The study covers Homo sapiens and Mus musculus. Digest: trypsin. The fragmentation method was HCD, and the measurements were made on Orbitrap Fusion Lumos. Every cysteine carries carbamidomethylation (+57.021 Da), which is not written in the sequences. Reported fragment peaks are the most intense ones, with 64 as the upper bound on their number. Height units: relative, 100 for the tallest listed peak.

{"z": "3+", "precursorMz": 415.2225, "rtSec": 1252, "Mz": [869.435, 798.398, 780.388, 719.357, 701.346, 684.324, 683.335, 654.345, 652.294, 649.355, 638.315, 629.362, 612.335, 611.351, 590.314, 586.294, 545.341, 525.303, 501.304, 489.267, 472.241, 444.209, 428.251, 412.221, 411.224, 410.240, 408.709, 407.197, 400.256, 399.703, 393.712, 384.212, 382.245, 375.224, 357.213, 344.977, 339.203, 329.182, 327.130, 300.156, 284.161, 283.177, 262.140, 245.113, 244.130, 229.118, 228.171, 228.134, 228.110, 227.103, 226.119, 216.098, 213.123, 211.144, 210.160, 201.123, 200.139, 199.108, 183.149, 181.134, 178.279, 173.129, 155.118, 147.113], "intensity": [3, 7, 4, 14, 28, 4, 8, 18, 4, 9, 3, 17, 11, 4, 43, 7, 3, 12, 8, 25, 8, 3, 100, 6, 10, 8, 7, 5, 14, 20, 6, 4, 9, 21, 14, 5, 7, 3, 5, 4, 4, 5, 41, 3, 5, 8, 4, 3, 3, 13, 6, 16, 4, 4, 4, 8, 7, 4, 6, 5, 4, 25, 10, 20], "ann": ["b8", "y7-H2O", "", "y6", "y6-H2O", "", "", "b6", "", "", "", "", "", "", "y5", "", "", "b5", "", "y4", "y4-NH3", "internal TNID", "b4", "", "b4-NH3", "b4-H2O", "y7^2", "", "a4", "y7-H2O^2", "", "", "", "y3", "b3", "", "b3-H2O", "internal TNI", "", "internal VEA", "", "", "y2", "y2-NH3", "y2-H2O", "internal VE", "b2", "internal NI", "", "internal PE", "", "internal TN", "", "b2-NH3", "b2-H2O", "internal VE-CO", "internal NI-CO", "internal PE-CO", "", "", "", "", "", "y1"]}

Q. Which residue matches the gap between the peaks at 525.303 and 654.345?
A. The match is glutamate (E): gap 129.042, residue mass 129.043.

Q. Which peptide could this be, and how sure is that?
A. KVEAPETNIDK (confidence 99%)

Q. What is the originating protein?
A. Zinc finger CCCH domain-containing protein 11A (ZC3H11A, O75152, Homo sapiens), residues 310 to 320.

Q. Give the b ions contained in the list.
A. b2, b3, b4, b5, b6 and b8.

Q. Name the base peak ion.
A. It is b4 at m/z 428.251: the first 4 residues (KVEA), charge 1+.

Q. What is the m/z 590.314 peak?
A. m/z: 590.314 | Ion: y5 | Description: the last 5 residues (TNIDK), charge 1+